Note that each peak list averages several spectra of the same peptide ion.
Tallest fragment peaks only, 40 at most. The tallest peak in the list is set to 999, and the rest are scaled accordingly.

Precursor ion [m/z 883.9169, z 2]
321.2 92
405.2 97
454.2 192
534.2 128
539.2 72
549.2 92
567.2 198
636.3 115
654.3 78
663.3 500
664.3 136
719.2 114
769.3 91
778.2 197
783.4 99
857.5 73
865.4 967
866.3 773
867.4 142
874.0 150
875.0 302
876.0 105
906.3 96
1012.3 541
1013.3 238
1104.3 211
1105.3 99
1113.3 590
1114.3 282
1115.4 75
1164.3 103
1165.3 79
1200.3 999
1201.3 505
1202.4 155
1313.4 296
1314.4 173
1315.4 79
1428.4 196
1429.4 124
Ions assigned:
| m/z | ion |
|---|---|
| 321.2 | b3-H2O |
| 405.2 | y3 |
| 454.2 | b4 |
| 534.2 | y4 |
| 539.2 | a5 |
| 549.2 | b5-H2O |
| 567.2 | b5 |
| 636.3 | b6-H2O |
| 654.3 | b6 |
| 663.3 | y5 |
| 664.3 | y5 M+1 |
| 778.2 | y6 |
| 865.4 | y7 |
| 875.0 | parent-H2O++ |
| 1012.3 | y8 |
| 1013.3 | y8 M+1 |
| 1104.3 | b10 |
| 1105.3 | b10 M+1 |
| 1113.3 | y9 |
| 1114.3 | y9 M+1 |
| 1200.3 | y10 |
| 1201.3 | y10 M+1 |
| 1313.4 | y11 |
| 1314.4 | y11 M+1 |
| 1428.4 | y12 |
| 1429.4 | y12 M+1 |
Peptide: Q(pyro)KVDLSTFSDEEVMR (99%)
Calculated mass: 1765.8193 Da

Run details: organism=Escherichia coli. Fragmentation = CID. Fragment tolerance: 0.5 m/z.